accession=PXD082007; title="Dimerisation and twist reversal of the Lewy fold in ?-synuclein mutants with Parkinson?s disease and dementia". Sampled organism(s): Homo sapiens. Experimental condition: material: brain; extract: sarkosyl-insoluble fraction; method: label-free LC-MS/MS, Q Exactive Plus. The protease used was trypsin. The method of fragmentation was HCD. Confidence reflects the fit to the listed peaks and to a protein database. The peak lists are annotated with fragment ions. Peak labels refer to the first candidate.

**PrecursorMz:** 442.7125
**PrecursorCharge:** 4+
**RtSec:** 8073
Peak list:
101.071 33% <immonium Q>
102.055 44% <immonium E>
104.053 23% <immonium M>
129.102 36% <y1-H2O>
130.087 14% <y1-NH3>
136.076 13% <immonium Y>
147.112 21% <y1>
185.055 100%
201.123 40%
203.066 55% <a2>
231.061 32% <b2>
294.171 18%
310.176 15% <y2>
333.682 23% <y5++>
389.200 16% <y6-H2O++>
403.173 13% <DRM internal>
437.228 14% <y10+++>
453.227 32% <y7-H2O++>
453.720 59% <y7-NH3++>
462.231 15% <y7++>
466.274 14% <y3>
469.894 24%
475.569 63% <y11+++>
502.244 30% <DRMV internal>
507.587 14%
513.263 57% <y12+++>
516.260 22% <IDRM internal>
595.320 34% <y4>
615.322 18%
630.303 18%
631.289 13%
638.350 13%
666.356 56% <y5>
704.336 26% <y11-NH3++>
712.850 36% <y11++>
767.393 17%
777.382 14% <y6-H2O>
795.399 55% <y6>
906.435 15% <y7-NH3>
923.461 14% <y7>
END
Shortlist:
- DDIDRMVQEAERYK	high, 99%
Modified residues: none | Precursor mass error: -2.7 ppm | Share of listed intensity explained: 76% | Backbone bonds with an ion: 10 of 13 | Protein: Heat shock-related 70 kDa protein 2 (HSPA2, P54652) | Residues: 516-529 | Organism: Homo sapiens | Residues the ladder does not order: R5-V7